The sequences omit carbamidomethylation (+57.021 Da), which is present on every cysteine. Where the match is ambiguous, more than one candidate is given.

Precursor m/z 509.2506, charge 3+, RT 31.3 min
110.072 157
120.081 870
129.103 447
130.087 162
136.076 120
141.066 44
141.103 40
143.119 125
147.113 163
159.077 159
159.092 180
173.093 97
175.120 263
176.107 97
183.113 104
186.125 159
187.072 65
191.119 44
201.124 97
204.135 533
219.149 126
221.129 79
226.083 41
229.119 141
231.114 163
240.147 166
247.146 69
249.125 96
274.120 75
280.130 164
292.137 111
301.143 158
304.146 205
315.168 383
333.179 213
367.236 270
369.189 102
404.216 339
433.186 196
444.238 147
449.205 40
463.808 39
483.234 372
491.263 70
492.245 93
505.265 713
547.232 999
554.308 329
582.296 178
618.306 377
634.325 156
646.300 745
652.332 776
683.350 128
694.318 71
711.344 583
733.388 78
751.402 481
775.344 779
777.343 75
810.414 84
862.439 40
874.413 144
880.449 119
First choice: RM[Oxidation]ENVEVFTAEGK [confident, 99%]
Mods: oxidation on M2 | Bond coverage: 11 of 12 | Protein match: Histone-lysine N-methyltransferase SMYD1 (SMYD1, Q8NB12) | Protein positions: 5-17 | Stretches of unproven order: R1-M2
Explained peaks: imm. F 120.08, y1-18 129.10, y1-17 130.09, y1 147.11, int. EG-28 159.08, int. TA 173.09, y2-18 186.13, int. EG 187.07, int. VE-28 201.12, y2 204.14, int. VF-28 219.15, int. FT-28 221.13, int. VE 229.12, int. FT-18 231.11, b2-64 240.15, int. VF 247.15, int. FT 249.13, b4^2 274.12, b2 304.15, y3-18 315.17, y3 333.18, b3-64 369.19, y4 404.22, b3 433.19, int. FTAE 449.21, b4-64 483.23, y5 505.27, b4 547.23, a5 618.31, y6-18 634.33, b5 646.30, y6 652.33, b6-64 711.34, y7-18 733.39, y7 751.40, b6 775.34, b7-64 810.41, y8-18 862.44, b7 874.41, y8 880.45

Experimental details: The material is from Homo sapiens. The experiment used HCD for fragmentation.